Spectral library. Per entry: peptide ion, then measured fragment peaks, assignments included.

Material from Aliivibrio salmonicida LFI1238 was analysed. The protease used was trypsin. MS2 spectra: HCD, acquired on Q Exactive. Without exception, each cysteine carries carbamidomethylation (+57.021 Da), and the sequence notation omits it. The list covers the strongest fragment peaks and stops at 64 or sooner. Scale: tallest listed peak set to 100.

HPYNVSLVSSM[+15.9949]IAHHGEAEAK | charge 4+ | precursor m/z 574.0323
173.092 [17], 173.128 [18], 175.119 [11], 185.165 [17], 187.108 [10] = int(VS)
200.139 [12] = y2-H2O, 201.123 [15] = y2-NH3, 218.150 [80] = y2, 233.129 [11] = int(PY-CO), 235.074 [11] = int(SM[+15.9949])
235.119 [100] = b2, 261.124 [8] = int(PY), 322.107 [15] = int(SSM[+15.9949]), 329.181 [10] = y3-H2O, 332.146 [16] = int(HHG)
340.661 [58] = b6-H2O 2+, 347.191 [7] = y3, 349.666 [12] = b6 2+, 375.165 [20] = int(PYN), 380.171 [47] = b3-H2O
397.203 [12] = b7-H2O 2+, 398.181 [11] = b3, 418.229 [17] = y4, 474.234 [10] = int(PYNV), 475.228 [9] = y9 2+
494.215 [26] = b4-H2O, 512.225 [73] = b4, 524.209 [8], 531.769 [14] = y10 2+, 561.268 [7] = int(PYNVS)
565.287 [11], 568.969 [13], 583.297 [8] = a5, 583.747 [9], 593.283 [19] = b5-H2O
604.294 [40] = y6, 611.293 [42] = b5, 616.805 [17] = y12-CH4SO 2+, 648.803 [27] = y12 2+, 651.315 [10]
660.320 [60] = y13-CH4SO 2+, 662.304 [35], 680.314 [75] = b6-H2O, 683.315 [17] = y13-H2O 2+, 692.319 [94] = y13 2+
698.325 [41] = b6, 709.854 [27], 723.898 [8], 732.308 [8], 741.351 [43] = y7
742.354 [47], 765.403 [11], 766.401 [11] = y15-CH4SO 2+, 775.388 [8], 783.415 [17] = a7
793.398 [35] = b7-H2O, 798.398 [8] = y15 2+, 811.409 [55] = b7, 842.330 [8], 878.411 [36] = y8
949.448 [35] = y9, 1062.532 [11] = y10, 1102.493 [11], 1167.493 [7]
Reliability: 0.99

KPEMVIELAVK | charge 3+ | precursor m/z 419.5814
87.100 [26], 92.176 [9], 101.071 [7], 102.055 [49] = imm(E), 104.053 [33] = imm(M)
110.072 [41], 120.081 [74], 129.102 [72] = y1-H2O, 130.086 [43] = y1-NH3, 136.076 [33]
143.118 [38] = int(AV-CO), 147.113 [95] = y1, 149.023 [36], 157.133 [9] = int(LA-CO), 158.092 [7]
162.055 [8], 171.113 [11] = int(AV), 173.129 [7], 175.119 [20], 183.149 [13]
185.129 [20] = int(LA), 185.165 [11], 187.144 [15], 197.129 [13], 199.108 [7] = int(PE-CO)
199.180 [14], 201.124 [10], 207.113 [39], 215.139 [30] = int(IE-CO), 226.155 [29] = b2
227.103 [22] = int(PE), 228.171 [9] = y2-H2O, 235.108 [10] = b4-NH3 2+, 243.134 [28] = int(IE), 246.181 [44] = y2
249.098 [14], 262.151 [21], 267.109 [8], 296.161 [14] = int(ELA-H2O), 314.171 [29] = int(ELA)
317.218 [39] = y3, 325.223 [12], 337.187 [20] = b3-H2O, 355.197 [27] = b3, 358.143 [30] = int(PEM)
377.177 [9], 410.242 [10], 413.239 [7] = int(ELAV), 427.255 [7] = int(IELA), 430.302 [43] = y4
457.212 [13] = int(PEMV), 458.309 [11], 486.238 [50] = b4, 490.262 [8], 541.335 [22] = y5-H2O
553.256 [11], 557.311 [8] = a5, 559.345 [59] = y5, 571.393 [12], 582.301 [13]
585.307 [100] = b5, 672.430 [21] = y6, 698.389 [15] = b6, 827.432 [8] = b7
Reliability: 0.99

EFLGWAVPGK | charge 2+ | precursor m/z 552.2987
84.045 [8] = imm(E-H2O), 84.081 [4] = imm(K-NH3), 86.097 [100] = imm(L/I), 92.175 [2], 101.071 [4]
102.055 [6] = a1, 120.081 [15] = imm(F), 129.102 [9] = y1-H2O, 130.065 [2], 130.086 [4] = y1-NH3
132.081 [2], 143.118 [2] = int(LG-CO), 147.113 [12] = y1, 155.081 [2] = int(PG), 159.091 [15] = imm(W)
169.133 [4] = int(VP-CO), 171.113 [3] = int(LG), 173.092 [2], 175.119 [4], 183.149 [3]
185.128 [2], 186.092 [2], 186.124 [3] = y2-H2O, 197.128 [2] = int(VP), 198.087 [2]
199.180 [26], 201.123 [2], 204.134 [13] = y2, 211.144 [3], 216.113 [3] = int(GW-CO)
227.175 [9], 229.118 [2], 231.113 [12], 233.164 [2], 244.108 [7] = int(GW)
249.123 [31] = a2, 258.123 [2] = int(WA), 259.107 [6] = b2-H2O, 262.139 [2], 277.118 [11] = b2
283.176 [4] = y3-H2O, 300.155 [6], 301.187 [78] = y3, 315.145 [9] = int(GWA), 320.676 [2] = y6-NH3 2+
357.194 [2] = int(LGW), 371.192 [4], 372.191 [5] = b3-H2O, 400.255 [5] = y4, 409.207 [5]
414.213 [2] = int(GWAV), 428.230 [2] = int(LGWA), 429.211 [3] = b4-H2O, 470.260 [2], 471.292 [5] = y5
472.324 [2], 508.277 [3], 579.312 [3], 587.297 [2], 615.291 [2] = b5-H2O
657.370 [2] = y6, 692.398 [2], 714.392 [5] = y7, 878.461 [5]
Reliability: 0.99

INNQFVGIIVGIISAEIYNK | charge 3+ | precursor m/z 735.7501
159.077 [13] = int(SA), 171.113 [26] = int(GI), 175.119 [16], 183.113 [11] = int(IS-H2O), 183.149 [14]
185.165 [16] = int(IV-CO), 199.181 [15], 201.087 [14] = int(AE), 201.123 [15] = int(IS), 213.160 [16] = int(IV)
215.139 [12] = int(EI-CO), 219.149 [11], 226.119 [13], 228.134 [21] = b2, 243.109 [12] = int(NQ)
243.134 [11] = int(EI), 244.128 [15] = y2-NH3, 261.156 [59] = y2, 270.181 [45] = int(VGI), 278.113 [14] = int(YN)
284.197 [16] = int(GII), 288.119 [35] = int(SAE), 289.162 [32], 314.172 [13] = int(AEI), 343.161 [12]
355.270 [10], 357.153 [16] = int(NNQ), 373.208 [11], 383.193 [9], 383.266 [9] = int(VGII)
390.179 [14] = int(NQF), 401.203 [33] = int(ISAE), 424.219 [75] = y3, 443.743 [14], 470.237 [12] = b4
500.287 [16], 504.220 [13] = int(NNQF), 537.305 [36] = y4, 549.819 [12], 551.257 [10]
564.268 [9], 571.310 [15], 603.289 [15], 617.305 [16] = b5, 622.294 [25]
666.344 [20] = y5, 670.378 [10], 707.379 [16], 716.373 [10] = b6, 737.383 [42] = y6
756.368 [32] = b7-NH3, 773.392 [40] = b7, 824.415 [100] = y7, 852.431 [9], 869.453 [54] = b8-NH3
886.478 [60] = b8, 937.500 [74] = y8, 982.539 [10] = b9-NH3, 999.567 [21] = b9, 1050.596 [14]
1107.605 [55] = y10, 1138.620 [10] = b11-NH3, 1155.653 [22] = b11, 1206.680 [19] = y11
Reliability: 0.99